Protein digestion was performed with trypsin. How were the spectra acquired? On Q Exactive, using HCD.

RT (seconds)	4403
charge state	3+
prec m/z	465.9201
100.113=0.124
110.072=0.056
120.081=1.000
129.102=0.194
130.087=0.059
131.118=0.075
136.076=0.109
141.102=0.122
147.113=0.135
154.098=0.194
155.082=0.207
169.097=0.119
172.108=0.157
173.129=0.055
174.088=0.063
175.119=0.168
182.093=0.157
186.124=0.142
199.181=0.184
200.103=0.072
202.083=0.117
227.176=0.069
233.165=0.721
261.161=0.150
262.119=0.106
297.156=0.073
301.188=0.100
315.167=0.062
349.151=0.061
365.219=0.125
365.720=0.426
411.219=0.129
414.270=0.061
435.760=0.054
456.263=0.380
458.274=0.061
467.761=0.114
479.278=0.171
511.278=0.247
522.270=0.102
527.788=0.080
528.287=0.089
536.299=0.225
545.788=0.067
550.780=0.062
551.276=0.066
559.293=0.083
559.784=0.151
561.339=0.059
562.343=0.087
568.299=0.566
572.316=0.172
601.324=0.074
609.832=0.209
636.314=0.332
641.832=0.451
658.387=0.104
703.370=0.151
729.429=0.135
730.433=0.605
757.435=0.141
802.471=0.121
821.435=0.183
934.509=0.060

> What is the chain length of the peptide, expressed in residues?
11 residues.

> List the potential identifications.
LFNSLK[Carbamidomethyl]NSM[Oxidation]LR (highly likely)

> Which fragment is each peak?
- 120.081: imm. F
- 233.165: a2
- 568.299: y9 2+
- 641.832: y10 2+
- 636.314: y5
- 511.278: y8 2+
- 536.299: y9-CH4SO 2+
- 609.832: y10-CH4SO 2+
- 821.435: y6
- 572.316: y5-CH4SO
- 479.278: y8-CH4SO 2+
- 175.119: y1
- 559.784: y9-NH3 2+
- 261.161: b2
- 757.435: y6-CH4SO
- 411.219: y6 2+
- 202.083: int. NS
- 467.761: y7 2+
- 262.119: int. FN
- 522.270: y4
- 559.293: y9-H2O 2+
- 297.156: int. NSL-H2O
- 174.088: int. NS-CO
- 315.167: int. NSL
- 349.151: int. FNS
- 458.274: y4-CH4SO
- 934.509: y7
- 435.760: y7-CH4SO 2+